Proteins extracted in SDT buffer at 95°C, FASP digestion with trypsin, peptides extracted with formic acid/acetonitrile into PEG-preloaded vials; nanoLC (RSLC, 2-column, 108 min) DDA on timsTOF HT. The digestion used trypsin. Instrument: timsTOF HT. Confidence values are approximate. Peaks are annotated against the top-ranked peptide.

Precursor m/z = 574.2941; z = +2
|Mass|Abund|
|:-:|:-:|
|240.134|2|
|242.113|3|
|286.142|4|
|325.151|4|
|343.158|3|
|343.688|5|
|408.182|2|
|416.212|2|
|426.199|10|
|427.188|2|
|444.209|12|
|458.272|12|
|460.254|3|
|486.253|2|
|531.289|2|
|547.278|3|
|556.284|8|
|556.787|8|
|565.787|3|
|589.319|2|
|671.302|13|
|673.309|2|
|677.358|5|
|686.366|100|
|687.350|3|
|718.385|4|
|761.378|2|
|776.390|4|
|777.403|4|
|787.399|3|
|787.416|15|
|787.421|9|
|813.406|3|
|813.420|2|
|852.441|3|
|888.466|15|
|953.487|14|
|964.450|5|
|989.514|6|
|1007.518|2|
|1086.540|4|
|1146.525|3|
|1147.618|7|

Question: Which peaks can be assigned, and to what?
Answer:
| m/z | ion |
|---|---|
| 242.113 | b3-H2O |
| 343.158 | b4-H2O |
| 343.688 | y6²⁺ |
| 444.209 | b5-H2O |
| 458.272 | y4 |
| 486.253 | y9-H2O²⁺ |
| 565.787 | precursor-NH3²⁺ |
| 589.319 | y5 |
| 686.366 | y6 |
| 787.416 | y7 |
| 888.466 | y8 |
| 989.514 | y9 |

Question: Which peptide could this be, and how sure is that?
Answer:
- SATTTPMPSVR - near certain

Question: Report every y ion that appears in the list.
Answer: y4, y5, y6, y7, y8 and y9.

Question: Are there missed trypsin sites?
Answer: It has none.

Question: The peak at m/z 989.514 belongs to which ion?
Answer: Ion y9 is the peak at m/z 989.514: the last 9 residues (TTTPMPSVR), charge 1+.

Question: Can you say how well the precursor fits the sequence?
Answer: Referenced to the computed m/z of 574.2924, the error is +2.9 ppm.